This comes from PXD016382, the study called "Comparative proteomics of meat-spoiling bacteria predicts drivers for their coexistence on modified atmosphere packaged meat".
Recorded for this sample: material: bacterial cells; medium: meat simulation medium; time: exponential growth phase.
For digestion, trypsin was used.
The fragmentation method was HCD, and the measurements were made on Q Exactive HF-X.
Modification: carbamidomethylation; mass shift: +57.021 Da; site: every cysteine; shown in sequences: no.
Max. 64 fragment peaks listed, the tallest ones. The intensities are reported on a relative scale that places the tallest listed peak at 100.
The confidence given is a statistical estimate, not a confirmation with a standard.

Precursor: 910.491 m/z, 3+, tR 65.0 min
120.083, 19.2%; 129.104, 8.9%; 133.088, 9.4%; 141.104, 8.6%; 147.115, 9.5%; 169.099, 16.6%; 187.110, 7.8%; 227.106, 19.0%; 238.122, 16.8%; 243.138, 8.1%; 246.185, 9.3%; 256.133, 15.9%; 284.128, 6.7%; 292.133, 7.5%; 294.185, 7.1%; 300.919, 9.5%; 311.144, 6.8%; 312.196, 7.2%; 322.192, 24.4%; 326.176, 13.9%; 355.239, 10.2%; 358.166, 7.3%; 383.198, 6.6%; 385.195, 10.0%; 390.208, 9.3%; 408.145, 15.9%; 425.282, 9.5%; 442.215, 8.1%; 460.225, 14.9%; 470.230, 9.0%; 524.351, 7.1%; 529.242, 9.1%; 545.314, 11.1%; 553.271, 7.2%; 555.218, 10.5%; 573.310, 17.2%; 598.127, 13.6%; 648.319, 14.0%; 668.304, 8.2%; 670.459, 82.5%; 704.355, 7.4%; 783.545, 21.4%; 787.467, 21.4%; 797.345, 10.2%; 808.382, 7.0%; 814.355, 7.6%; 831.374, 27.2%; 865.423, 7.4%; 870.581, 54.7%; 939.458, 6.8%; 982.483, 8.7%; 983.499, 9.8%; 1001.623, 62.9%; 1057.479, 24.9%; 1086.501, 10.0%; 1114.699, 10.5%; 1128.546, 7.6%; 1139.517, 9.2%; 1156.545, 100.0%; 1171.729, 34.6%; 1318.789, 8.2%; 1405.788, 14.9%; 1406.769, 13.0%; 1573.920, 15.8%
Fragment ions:
* 120.08 = imm. F
* 129.10 = y1-H2O
* 141.10 = int. PA-CO
* 147.12 = y1
* 169.10 = int. PA
* 227.11 = int. PE
* 238.12 = int. PAS-H2O
* 246.19 = y2
* 256.13 = int. PAS
* 292.13 = int. SFG
* 294.19 = int. IPT-H2O
* 312.20 = int. IPT
* 326.18 = int. PEV
* 425.28 = int. IPTL
* 460.23 = int. PASFG
* 524.35 = int. PTLLV
* 529.24 = b9 2+
* 573.31 = int. PASFGI
* 670.46 = y6
* 783.55 = y7
* 787.47 = y15 2+
* 808.38 = b15 2+
* 814.36 = b7-NH3
* 831.37 = b7
* 870.58 = y8
* 1001.62 = y9
* 1057.48 = b9
* 1114.70 = y10
* 1128.55 = a10
* 1139.52 = b10-NH3
* 1156.55 = b10
* 1171.73 = y11
* 1318.79 = y12
* 1573.92 = y15
Candidate sequences:
- KMDVDQNPEVPASFGIMSIPTLLVK 0.99
Modified residues: none; Bonds covered: 12 of 24; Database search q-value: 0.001; Observed mass: 2728.451 Da; Cleavage: one end was not made by the enzyme; Residues whose order the peaks leave open: K1-N7, P8-E9, P11-S13, P20-L23